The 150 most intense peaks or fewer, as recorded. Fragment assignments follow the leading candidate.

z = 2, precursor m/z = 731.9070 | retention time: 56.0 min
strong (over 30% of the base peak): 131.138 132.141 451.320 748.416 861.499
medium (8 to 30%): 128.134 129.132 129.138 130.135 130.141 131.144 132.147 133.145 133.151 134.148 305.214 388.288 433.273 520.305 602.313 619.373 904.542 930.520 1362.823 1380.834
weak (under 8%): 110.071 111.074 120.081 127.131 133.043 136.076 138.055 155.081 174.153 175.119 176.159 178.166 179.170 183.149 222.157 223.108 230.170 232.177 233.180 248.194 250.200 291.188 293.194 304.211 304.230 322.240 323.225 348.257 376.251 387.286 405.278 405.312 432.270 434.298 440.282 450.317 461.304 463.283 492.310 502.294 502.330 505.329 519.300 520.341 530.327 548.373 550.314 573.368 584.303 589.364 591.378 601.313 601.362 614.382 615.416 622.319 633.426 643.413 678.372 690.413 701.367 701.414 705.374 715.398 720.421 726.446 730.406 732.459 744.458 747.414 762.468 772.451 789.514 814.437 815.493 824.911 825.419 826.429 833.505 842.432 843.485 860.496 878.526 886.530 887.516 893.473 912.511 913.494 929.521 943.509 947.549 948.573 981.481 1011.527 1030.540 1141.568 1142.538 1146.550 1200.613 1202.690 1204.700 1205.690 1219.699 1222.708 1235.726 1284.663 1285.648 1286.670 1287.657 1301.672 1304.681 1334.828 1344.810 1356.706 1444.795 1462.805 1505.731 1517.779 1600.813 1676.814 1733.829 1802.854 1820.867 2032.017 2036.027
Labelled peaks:
ion	m/z
reporter	127.131
reporter	128.134
reporter	129.132
reporter	129.138
reporter	130.135
reporter	130.141
reporter	131.138
reporter	131.144
reporter	132.141
reporter	132.147
reporter	133.145
reporter	133.151
reporter	134.148
cleaved tag	305.214
a1	405.278
b1	433.273
y1-NH3	434.298
y1	451.320
a2	492.310
b2-H2O	502.294
b2	520.305
y2-H2O	584.303
a3	591.378
b3-H2O	601.362
y2	602.313
b3	619.373
y3	715.398
a4	720.421
b4	748.416
y4-H2O	826.429
a5	833.505
b5-H2O	843.485
b5	861.499
y5	943.509
y6	1030.540
precursor	1462.805
Best hit: [+304.2071]-QSVELC[+47.9847]K[+304.2071], good
PTMs: a TMTpro tag on the N-terminus, trioxidation on C6 and a TMTpro tag on K7
Matched intensity: 79%
Bond coverage: 6 of 6
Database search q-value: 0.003
Species: Rattus norvegicus

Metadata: Biological source: Rattus norvegicus. The sample: material: hippocampus; time: aged (70 weeks old at start); tmt mix: ethanol gavage and water gavage rats; fraction: 21. The proteins underwent trypsin digestion. MS instrument: Q Exactive HF.